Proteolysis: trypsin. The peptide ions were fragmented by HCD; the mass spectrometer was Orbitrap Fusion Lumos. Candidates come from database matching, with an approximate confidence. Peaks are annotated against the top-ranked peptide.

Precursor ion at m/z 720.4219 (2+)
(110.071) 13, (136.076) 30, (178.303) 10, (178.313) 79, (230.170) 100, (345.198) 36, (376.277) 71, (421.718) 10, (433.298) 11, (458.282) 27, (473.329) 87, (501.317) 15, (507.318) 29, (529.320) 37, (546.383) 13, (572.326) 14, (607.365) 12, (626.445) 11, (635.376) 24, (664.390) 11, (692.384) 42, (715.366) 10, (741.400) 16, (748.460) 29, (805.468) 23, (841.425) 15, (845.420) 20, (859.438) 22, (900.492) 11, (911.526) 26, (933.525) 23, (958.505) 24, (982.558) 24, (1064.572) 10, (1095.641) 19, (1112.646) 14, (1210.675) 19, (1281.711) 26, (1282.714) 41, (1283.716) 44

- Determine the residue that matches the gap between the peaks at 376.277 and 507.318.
  A difference of 131.041 is observed; it matches methionine (M), residue mass 131.040.

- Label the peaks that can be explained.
  Y immonium = 136.076; whole tag = 230.170; b1 = 345.198; y1 = 376.277; b2 = 458.282; y2 = 507.318; b3 = 529.320; y3 = 635.376; a4 = 664.390; b4 = 692.384; y4 = 748.460; b5 = 805.468; y5 = 911.526; b6 = 933.525; y6 = 982.558; b7 = 1064.572; y7 = 1095.641

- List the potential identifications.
  [TMT6plex]-DLAYLQMK[TMT6plex]
Confidence: very strong, 99%

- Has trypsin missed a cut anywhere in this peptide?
  No, none.

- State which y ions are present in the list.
  y1, y2, y3, y4, y5, y6 and y7.

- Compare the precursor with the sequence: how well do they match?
  From the calculated m/z, 720.4203, an error of +2.3 ppm follows.

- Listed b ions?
  b1, b2, b3, b4, b5, b6 and b7.